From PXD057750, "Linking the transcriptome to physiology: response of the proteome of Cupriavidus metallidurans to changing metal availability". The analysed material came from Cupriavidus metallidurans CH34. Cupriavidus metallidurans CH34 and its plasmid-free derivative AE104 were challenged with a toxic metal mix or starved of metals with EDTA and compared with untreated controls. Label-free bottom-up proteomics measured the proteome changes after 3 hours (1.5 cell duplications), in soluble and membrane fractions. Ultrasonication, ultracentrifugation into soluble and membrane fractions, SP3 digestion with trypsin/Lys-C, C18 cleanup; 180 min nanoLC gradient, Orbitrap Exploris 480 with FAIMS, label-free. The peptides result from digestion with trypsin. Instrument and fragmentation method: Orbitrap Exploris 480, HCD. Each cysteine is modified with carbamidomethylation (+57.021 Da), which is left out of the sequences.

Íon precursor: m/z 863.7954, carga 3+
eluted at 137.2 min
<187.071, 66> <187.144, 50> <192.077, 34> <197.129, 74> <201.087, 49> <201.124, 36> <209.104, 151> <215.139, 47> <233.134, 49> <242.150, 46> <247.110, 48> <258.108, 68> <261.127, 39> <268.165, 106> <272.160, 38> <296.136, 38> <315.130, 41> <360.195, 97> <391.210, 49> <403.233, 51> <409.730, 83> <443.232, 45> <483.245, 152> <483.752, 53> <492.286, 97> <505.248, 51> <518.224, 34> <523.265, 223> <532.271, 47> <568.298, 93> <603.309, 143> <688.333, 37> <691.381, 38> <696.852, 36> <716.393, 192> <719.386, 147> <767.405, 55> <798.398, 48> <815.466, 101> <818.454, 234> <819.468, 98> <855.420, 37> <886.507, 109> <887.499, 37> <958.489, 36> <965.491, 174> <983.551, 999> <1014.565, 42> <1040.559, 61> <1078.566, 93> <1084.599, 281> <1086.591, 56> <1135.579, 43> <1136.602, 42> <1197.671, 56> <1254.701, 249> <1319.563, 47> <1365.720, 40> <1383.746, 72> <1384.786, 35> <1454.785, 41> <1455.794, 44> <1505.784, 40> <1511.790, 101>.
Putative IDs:
  AHSLNPVVM[+15.9949]IGAEGLTPAVLAEIDR (confidence 99%)
Chemical formula: C113H189N31O36S
Calculated monoisotopic mass: 2588.3632 Da
Intensity explained: 87%
Bond coverage: 19 of 24
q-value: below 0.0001
From protein: RNA-binding protein, containing KH domain (Rmet_2190, Q1LLA7)
Protein's organism: Cupriavidus metallidurans
Peak assignments: 403.233 y3, 532.271 y4, 603.309 y5, 716.393 y6, 815.466 y7, 886.507 y8, 983.551 y9, 492.286 y9 2+, 1084.599 y10, 1197.671 y11, 1254.701 y12, 1383.746 y13, 1454.785 y14, 1511.790 y15, 209.104 b2, 296.136 b3, 523.265 b5, 719.386 b7, 360.195 b7 2+, 818.454 b8, 409.730 b8 2+, 965.491 b9, 483.245 b9 2+, 1078.566 b10, 1135.579 b11, 568.298 b11 2+, 696.852 b14 2+, 1505.784 b15, 1365.720 y13-H2O, 391.210 b4-H2O, 505.248 b5-H2O, 688.333 b14-NH3 2+, 187.071 int EG, 187.144 int LT-CO, 197.129 int PV, 201.087 int AE, 201.124 int SL, 215.139 int LT, 233.134 int M[+15.9949]I-CO, 242.150 int IGA, 247.110 int VM[+15.9949], 258.108 int GAE, 261.127 int M[+15.9949]I, 268.165 int PAV, 272.160 int GLT, 315.130 int GAEG, 443.232 int PVVM[+15.9949], 1455.794 y14 M+1